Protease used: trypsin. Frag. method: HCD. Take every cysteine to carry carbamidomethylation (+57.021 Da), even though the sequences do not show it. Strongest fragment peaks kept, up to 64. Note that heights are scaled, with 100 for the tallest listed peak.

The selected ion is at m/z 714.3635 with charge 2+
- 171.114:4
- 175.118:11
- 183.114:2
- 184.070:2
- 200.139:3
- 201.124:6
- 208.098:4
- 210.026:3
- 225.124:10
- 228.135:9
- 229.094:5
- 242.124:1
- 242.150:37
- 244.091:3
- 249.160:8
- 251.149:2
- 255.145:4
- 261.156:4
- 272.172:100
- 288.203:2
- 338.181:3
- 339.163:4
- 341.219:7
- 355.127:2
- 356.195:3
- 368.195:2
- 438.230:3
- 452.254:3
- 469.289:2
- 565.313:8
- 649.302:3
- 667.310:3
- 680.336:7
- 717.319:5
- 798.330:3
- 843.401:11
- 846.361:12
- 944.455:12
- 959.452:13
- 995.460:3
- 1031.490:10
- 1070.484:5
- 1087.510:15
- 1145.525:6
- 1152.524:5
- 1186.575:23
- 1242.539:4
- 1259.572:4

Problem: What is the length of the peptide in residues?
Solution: The peptide has 12 residues.

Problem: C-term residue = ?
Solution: Arginine (R)

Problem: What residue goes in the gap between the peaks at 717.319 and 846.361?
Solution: The distance between the peaks is 129.042, which fits the residue mass of glutamate (E), 129.043.

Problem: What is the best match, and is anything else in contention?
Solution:
* IQVQLENESDPR, probability 99%

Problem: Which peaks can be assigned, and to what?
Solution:
mz,ion
175.118,y1+
200.139,internal QV-CO
225.124,b2-NH3+
228.135,internal QV
242.150,b2+
244.091,internal EN
255.145,y2-NH3+
272.172,y2+
341.219,b3+
356.195,internal QVQ
452.254,b4-NH3+
649.302,y11-NH3++
717.319,y6+
846.361,y7+
959.452,y8+
1070.484,y9-NH3+
1087.510,y9+
1186.575,y10+

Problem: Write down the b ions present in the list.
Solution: b2 and b3.

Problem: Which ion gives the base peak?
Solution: You are looking at y2+ at m/z 272.172, which corresponds to the last 2 residues (PR), charge 1+.

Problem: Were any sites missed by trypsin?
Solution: There are none.

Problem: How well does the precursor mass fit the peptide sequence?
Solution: Calculation gives m/z 714.3599, hence an error of +5.1 ppm.